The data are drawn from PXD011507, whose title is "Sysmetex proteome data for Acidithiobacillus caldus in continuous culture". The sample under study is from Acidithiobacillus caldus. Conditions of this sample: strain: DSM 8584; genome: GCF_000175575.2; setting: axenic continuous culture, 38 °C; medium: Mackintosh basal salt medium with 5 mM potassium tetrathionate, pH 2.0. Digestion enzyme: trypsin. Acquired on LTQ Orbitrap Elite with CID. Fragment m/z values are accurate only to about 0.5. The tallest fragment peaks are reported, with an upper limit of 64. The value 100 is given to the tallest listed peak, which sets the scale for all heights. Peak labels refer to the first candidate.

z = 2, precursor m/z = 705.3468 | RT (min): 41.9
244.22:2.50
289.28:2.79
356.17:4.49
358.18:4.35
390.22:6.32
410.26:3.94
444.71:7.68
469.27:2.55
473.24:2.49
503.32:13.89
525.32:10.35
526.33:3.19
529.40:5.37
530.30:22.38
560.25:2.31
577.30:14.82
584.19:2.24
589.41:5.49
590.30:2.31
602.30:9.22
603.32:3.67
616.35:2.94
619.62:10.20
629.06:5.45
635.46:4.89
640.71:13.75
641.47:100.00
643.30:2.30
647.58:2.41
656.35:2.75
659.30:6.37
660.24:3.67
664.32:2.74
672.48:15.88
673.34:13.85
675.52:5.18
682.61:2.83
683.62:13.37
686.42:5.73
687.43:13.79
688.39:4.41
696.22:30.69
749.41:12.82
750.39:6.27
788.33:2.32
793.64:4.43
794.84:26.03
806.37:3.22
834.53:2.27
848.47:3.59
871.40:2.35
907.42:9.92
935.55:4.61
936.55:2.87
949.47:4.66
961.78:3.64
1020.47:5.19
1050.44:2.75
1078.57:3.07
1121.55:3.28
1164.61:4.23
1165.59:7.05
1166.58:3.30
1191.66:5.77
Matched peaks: y3 +GGR at 289.28, y4 +T at 390.22, y5 +L at 503.32, y6 +I at 616.35, y7 +A at 687.43, y8 +M[Oxidation] at 834.53, y9 +D at 949.47, y10 +E at 1078.57, y11 +L at 1191.66, b8 at 907.42, b9 +L at 1020.47, b10 +T at 1121.55, prec-18^2 at 696.22, y7 M+1 at 688.39
Possible peptides: {"AM[Oxidation]LEDM[Oxidation]AILTGGR": "confident, 99%"}
Chemical formula: C57H100N16O21S2; Theoretical neutral mass: 1408.6690 Da; Matched intensity: 21%; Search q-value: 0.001; Species: Acidithiobacillus caldus; Stretches of unproven order: A1-M2, G11-R13